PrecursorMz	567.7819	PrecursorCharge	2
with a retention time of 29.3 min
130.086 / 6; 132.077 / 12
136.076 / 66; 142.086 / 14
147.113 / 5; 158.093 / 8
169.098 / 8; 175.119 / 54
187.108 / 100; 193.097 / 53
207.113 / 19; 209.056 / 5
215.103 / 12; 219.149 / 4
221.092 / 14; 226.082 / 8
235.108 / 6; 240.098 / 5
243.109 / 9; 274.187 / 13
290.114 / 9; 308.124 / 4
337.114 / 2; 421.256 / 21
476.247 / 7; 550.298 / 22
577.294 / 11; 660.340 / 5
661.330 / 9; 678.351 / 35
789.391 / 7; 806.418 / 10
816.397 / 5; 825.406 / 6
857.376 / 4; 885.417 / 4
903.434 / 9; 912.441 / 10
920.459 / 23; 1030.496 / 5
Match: DVNQQEFVR
Chance of being right: 99%
PTMs: none | Molecular formula: C48H75N15O17 | Calculated mass: 1133.5465 Da | Protein: Ribosomal protein S19 (RPS19, A0A5F5PLG3) | Residues: 126-134 | Organism: Equus caballus | Measured neutral mass: 1133.549 Da | Stretches of unproven order: D1-V2
Labelled peaks:
175.119 y1
274.187 y2
421.256 y3
550.298 y4
678.351 y5
806.418 y6
920.459 y7
215.103 b2
158.093 y1-NH3
660.340 y5-H2O
661.330 y5-NH3
789.391 y6-NH3
903.434 y7-NH3
187.108 a2
243.109 internal NQ
Looks chimeric with: GYSFTTTAER/2 at m/z 566.77, with b2 221.092, b3 308.124, y4 476.247, y5 577.294, y7 825.406, y8 912.441

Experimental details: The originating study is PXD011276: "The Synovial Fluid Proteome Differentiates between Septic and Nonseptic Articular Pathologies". Species of origin: Equus caballus. Sample details: material: synovial fluid; health: healthy; collection: post mortem, abattoir; extract: ProteoMiner low-abundance protein enrichment, on-bead tryptic digest. The sample was digested using trypsin. Instrument used: Q Exactive.